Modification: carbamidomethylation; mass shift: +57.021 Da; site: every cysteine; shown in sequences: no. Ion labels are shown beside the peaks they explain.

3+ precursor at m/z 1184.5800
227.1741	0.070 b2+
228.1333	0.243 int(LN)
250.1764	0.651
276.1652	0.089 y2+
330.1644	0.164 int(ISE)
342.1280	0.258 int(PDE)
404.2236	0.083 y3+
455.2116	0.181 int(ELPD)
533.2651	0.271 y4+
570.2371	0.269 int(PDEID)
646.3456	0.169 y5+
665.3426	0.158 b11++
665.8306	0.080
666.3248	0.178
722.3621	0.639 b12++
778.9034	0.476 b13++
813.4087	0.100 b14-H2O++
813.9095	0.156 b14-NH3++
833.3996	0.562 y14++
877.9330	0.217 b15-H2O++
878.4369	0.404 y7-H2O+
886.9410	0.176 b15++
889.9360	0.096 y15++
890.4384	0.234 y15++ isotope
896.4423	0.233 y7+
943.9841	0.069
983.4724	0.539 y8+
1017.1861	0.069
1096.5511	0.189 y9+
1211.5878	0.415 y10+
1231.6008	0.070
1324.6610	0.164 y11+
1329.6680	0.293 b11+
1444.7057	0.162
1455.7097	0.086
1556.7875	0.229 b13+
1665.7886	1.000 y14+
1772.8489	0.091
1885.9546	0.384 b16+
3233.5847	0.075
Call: ILNDVQDRFEVNISELPDEIDISSYIEQTR as its M+1 isotope
Assignment confidence: 90%
Observed mass: 3550.718 Da (M+1 peak); Order not fixed by the main ion series: N3-V11, S14-E15, P17-E19, S24-Y25, T29-R30

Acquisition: The sample comes from Homo sapiens. The sample: strain: K562; material: nuclei; treatment: none (non-crosslinked control); extract: serial poly(A) RNA interactome capture; method: nanoLC-MS/MS Q Exactive Plus, data-dependent; fraction: strong anion exchange pH 4. Protease for the digest: trypsin. Fragmentation method: HCD.